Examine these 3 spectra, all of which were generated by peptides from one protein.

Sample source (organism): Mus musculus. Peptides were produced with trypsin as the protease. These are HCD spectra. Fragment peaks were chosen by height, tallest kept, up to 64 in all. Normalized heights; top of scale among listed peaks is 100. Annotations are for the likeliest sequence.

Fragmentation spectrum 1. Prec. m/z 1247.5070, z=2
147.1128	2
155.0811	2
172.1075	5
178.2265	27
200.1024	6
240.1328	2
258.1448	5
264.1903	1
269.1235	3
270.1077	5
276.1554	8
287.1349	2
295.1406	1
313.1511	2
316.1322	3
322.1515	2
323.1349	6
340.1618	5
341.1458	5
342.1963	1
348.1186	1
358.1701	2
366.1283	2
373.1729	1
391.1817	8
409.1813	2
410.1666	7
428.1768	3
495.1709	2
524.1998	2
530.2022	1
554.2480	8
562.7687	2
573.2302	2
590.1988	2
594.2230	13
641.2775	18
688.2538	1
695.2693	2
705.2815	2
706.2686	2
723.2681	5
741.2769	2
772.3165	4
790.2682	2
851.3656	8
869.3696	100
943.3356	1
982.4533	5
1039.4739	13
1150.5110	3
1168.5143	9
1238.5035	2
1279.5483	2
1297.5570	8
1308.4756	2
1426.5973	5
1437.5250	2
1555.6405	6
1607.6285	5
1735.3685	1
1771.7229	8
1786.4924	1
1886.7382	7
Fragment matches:
  147.11 y1+
  172.11 a2+
  200.10 b2+
  258.14 y2-H2O+
  269.12 b3-H2O+
  270.11 b3-NH3+
  276.16 y2+
  287.13 b3+
  316.13 internal-PMS
  340.16 b4-H2O+
  341.15 b4-NH3+
  348.12 internal-SYD-H2O
  358.17 b4+
  366.13 internal-SYD
  373.17 y3-H2O+
  391.18 y3+
  428.18 b5-NH3+
  495.17 internal-YDSE
  554.25 y4+
  594.22 internal-PMSYD
  641.28 y5+
  705.28 b7-H2O+
  706.27 b7-NH3+
  723.27 internal-PMSYDE
  772.32 y6+
  851.37 y7-H2O+
  869.37 y7+
  982.45 y8+
  1039.47 y9+
  1150.51 y10-H2O+
  1168.51 y10+
  1238.50 precursor-H2O++
  1279.55 y11-H2O+
  1297.56 y11+
  1308.48 b12-H2O+
  1426.60 y12+
  1437.53 b13-H2O+
  1555.64 y13+
  1607.63 b15-H2O+
  1771.72 y15+
  1886.74 y16+
Sequence: QASASYDSEEEEEGLPMSYDEK, 99%

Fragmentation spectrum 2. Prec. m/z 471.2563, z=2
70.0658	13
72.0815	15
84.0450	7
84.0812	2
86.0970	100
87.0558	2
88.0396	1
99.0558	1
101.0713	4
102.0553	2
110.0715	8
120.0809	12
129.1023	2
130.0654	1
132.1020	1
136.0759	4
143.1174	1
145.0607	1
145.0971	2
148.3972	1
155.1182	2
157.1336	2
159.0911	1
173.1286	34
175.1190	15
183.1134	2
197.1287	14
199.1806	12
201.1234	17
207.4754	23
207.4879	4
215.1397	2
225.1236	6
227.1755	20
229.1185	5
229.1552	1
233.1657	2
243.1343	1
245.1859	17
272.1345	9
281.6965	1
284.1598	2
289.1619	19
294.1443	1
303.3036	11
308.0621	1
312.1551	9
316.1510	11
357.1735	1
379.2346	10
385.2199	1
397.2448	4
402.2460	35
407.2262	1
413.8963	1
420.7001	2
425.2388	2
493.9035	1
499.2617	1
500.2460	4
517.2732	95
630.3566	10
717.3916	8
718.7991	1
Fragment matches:
  84.05 a1+
  86.10 imm L/I
  87.06 imm N
  88.04 imm D
  101.07 imm Q
  173.13 internal-LS-CO
  175.12 y1+
  183.11 internal-LS-H2O
  197.13 a2+
  201.12 internal-LS
  225.12 b2+
  229.12 internal-LD
  272.13 y2-NH3+
  284.16 a3+
  289.16 y2+
  294.14 b3-H2O+
  312.16 b3+
  316.15 internal-SLD
  385.22 y3-NH3+
  397.24 a4+
  402.25 y3+
  407.23 b4-H2O+
  425.24 b4+
  499.26 y4-H2O+
  500.25 y4-NH3+
  517.27 y4+
  630.36 y5+
  717.39 y6+
Sequence: [-17.0265]-QLSLDINR, 99%

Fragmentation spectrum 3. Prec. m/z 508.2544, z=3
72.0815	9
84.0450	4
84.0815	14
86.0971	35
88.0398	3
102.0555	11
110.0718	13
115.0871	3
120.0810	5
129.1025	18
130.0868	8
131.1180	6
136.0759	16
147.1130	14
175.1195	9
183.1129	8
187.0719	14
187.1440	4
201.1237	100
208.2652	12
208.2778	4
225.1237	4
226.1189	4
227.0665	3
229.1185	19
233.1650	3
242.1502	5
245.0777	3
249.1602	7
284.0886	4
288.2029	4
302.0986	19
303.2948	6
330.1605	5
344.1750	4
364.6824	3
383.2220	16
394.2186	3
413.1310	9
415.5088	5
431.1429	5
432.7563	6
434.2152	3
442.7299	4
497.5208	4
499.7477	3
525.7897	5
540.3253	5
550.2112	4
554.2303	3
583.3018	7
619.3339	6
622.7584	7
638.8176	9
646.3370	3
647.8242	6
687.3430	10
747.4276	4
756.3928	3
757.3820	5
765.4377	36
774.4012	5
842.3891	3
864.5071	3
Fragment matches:
  72.08 imm V
  84.05 imm E-H2O
  84.08 imm K-NH3
  86.10 imm L/I
  88.04 a1+
  102.06 imm E
  110.07 imm H
  129.10 y1-H2O+
  130.09 y1-NH3+
  147.11 y1+
  187.07 internal-GE
  201.12 a2+
  226.12 internal-PQ
  227.07 internal-ED-H2O
  229.12 b2+
  245.08 internal-ED
  284.09 internal-EDG-H2O
  302.10 internal-EDG
  383.22 y7++
  394.22 internal-HAGK
  431.14 internal-EDGE
  432.76 y8++
  434.22 internal-PQHA
  525.79 y10++
  540.33 y5+
  583.30 y11++
  619.33 internal-PQHAGK
  638.82 y12-H2O++
  647.82 y12++
  765.44 y7+
  864.51 y8+
Sequence: DLEDGEVPQHAGKK, 99%

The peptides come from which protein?
Bromodomain-containing protein 3 (Brd3, Q8K2F0).

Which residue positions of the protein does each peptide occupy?
DLEDGEVPQHAGKK (291-304), QASASYDSEEEEEGLPMSYDEK (557-578), QLSLDINR (580-587).

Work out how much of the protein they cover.
Sequence coverage: 44/726 residues, 6%.